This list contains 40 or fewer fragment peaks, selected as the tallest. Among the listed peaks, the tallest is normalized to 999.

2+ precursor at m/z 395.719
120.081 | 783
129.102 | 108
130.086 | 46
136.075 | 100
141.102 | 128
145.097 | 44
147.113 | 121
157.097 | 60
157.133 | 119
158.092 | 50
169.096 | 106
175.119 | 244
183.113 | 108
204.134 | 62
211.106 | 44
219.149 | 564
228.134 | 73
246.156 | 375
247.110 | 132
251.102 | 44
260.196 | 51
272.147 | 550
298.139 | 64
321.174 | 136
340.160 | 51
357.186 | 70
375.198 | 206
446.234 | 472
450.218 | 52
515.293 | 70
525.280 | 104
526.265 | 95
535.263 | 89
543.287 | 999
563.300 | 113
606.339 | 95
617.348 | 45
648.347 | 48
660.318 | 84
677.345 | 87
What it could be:
1) LNLESSK - very likely
Mods: none
Elemental formula: C33H59N9O13
Calculated mass: 789.4232 Da
Matched intensity: 13%
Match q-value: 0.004
Source protein: Golgin subfamily A member 5 (GOLGA5, Q8TBA6)
Location: 419-425
Measured neutral mass: 789.423 Da
Residues the ladder does not order: none
Fragment ions: y1 +K (147.113), y3 +SS (321.174), y4 +E (450.218), y5 +L (563.300), y6 +N (677.345), b2 +LN (228.134), y1-H2O (129.102), y1-NH3 (130.086), y6-NH3 (660.318), b2-NH3 (211.106)

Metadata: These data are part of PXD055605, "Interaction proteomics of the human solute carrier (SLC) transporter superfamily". Sample species: Homo sapiens. Enzyme: trypsin. The spectra come from Q Exactive, and fragmentation was by HCD.